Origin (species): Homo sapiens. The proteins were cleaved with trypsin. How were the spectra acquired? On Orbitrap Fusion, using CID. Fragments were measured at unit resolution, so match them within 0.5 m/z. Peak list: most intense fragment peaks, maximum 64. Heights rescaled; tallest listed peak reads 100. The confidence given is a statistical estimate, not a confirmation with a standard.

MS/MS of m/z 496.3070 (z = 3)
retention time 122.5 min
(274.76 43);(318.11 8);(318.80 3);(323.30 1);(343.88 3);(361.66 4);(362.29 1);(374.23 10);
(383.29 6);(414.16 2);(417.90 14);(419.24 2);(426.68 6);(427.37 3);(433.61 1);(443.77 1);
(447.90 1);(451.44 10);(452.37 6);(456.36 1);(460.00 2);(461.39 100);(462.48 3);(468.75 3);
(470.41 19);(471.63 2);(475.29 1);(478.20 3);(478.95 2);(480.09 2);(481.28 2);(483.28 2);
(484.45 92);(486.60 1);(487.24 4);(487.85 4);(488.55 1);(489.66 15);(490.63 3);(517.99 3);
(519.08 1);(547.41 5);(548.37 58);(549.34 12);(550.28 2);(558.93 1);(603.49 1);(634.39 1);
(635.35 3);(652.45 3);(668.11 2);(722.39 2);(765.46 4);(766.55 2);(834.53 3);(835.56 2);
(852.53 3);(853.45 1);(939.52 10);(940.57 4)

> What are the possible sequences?
[TMTpro]-FLSISSPK[TMTpro]
Estimated probability: 0.99
Other candidates: none

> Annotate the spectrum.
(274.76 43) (y2++);(318.11 8) (y3++);(318.80 3) (unknown);(323.30 1) (unknown);(343.88 3) (unknown);(361.66 4) (y4++);(362.29 1) (unknown);(374.23 10) (b4-H2O++);
(383.29 6) (b4++);(414.16 2) (unknown);(417.90 14) (b5-H2O++);(419.24 2) (unknown);(426.68 6) (unknown);(427.37 3) (unknown);(433.61 1) (unknown);(443.77 1) (unknown);
(447.90 1) (unknown);(451.44 10) (y1);(452.37 6) (unknown);(456.36 1) (unknown);(460.00 2) (unknown);(461.39 100) (b6-H2O++);(462.48 3) (unknown);(468.75 3) (unknown);
(470.41 19) (b6++);(471.63 2) (unknown);(475.29 1) (unknown);(478.20 3) (unknown);(478.95 2) (unknown);(480.09 2) (unknown);(481.28 2) (unknown);(483.28 2) (unknown);
(484.45 92) (unknown);(486.60 1) (unknown);(487.24 4) (unknown);(487.85 4) (unknown);(488.55 1) (unknown);(489.66 15) (unknown);(490.63 3) (unknown);(517.99 3) (unknown);
(519.08 1) (unknown);(547.41 5) (b2-H2O);(548.37 58) (y2);(549.34 12) (y2 isotope);(550.28 2) (unknown);(558.93 1) (unknown);(603.49 1) (unknown);(634.39 1) (unknown);
(635.35 3) (y3);(652.45 3) (b3);(668.11 2) (unknown);(722.39 2) (y4);(765.46 4) (b4);(766.55 2) (b4 isotope);(834.53 3) (b5-H2O);(835.56 2) (unknown);
(852.53 3) (b5);(853.45 1) (b5 isotope);(939.52 10) (b6);(940.57 4) (b6 isotope)

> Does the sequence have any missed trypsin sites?
Missed cleavages: none.